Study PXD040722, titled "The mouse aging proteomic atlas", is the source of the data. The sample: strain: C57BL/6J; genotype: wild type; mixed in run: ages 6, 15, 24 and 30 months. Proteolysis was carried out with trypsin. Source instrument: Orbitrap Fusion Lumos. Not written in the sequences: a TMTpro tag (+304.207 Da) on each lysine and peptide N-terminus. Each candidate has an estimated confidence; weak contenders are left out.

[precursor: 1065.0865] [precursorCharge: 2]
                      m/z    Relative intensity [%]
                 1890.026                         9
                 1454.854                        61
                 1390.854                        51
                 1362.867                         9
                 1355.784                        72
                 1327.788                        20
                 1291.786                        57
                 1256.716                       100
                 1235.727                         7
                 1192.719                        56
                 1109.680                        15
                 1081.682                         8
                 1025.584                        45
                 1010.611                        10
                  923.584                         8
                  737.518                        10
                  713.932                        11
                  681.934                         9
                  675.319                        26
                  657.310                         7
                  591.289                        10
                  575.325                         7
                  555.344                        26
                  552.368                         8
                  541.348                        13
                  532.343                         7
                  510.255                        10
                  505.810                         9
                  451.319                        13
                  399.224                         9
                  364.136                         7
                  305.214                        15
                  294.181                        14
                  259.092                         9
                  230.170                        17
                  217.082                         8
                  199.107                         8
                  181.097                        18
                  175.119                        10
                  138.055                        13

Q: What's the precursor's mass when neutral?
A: Evaluating 2 × (m/z − 1.00728) gives 2128.158 Da.

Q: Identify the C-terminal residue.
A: Glutamate, symbol E.

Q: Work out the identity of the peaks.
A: [(364.136, "y3+ +SEE"), (675.319, "y6+ +PTL"), (737.518, "b1+ +K"), (923.584, "b3+ +GE"), (1010.611, "b4+ +S"), (1109.680, "b5+ +V"), (1256.716, "b6+ +M[Oxidation]"), (1355.784, "b7+ +V"), (1454.854, "b8+ +V"), (259.092, "y2-H2O+"), (657.310, "y6-H2O+"), (1192.719, "b6-CH4SO+"), (1291.786, "b7-CH4SO+"), (1390.854, "b8-CH4SO+"), (1081.682, "a5+"), (1327.788, "a7+"), (399.224, "int PTLS"), (305.214, "tag ion")]

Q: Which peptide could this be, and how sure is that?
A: KGESVM[Oxidation]VVPTLSEE (confident)

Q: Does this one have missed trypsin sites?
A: 1, after K1.

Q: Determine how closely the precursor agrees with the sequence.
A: That is an error of +0.1 ppm, since the calculated m/z is 1065.0864.

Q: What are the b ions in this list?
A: b1, b3, b4, b5, b6, b7 and b8.